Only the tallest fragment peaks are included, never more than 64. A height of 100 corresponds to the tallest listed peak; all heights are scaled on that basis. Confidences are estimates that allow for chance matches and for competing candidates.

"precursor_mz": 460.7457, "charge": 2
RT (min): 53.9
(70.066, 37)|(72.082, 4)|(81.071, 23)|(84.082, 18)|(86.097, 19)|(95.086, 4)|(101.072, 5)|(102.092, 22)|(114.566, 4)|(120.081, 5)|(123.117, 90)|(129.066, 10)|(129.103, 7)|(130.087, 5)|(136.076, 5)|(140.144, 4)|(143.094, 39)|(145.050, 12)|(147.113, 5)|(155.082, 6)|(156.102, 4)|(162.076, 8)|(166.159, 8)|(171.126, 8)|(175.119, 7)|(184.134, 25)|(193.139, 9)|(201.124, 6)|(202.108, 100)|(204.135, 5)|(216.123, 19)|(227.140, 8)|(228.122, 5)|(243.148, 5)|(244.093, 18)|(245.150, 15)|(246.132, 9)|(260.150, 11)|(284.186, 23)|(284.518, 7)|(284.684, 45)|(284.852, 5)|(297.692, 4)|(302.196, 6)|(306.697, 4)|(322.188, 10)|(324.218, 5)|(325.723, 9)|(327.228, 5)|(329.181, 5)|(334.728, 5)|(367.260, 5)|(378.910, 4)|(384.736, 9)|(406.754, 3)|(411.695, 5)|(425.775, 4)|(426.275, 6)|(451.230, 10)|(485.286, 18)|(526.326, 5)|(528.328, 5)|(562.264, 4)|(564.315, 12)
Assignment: AGDLIEFR (prob. 0.90)
Monoisotopic mass: 919.4763 Da; Mass error: +0.6 ppm; Bonds covered: 6 of 7; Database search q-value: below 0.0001; Protein match: peptidylprolyl isomerase (Esi_0076_0106, D8LST8); Location: 346-353; Order not fixed by the main ion series: A1-G2
Fragment ions:
86.097  Imm-L/I
101.072  a2
120.081  Imm-F
129.066  b2
175.119  y1
244.093  b3
322.188  y2
451.230  y3
564.315  y4

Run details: Derived from Ectocarpus siliculosus. Recorded for this sample: strain: Ec32; material: histones from isolated nuclei; extract: acid-extracted histones, SDS-PAGE gel band, protease digest. The digest was prepared with trypsin. MS/MS on Q Exactive HF-X, fragmentation by HCD.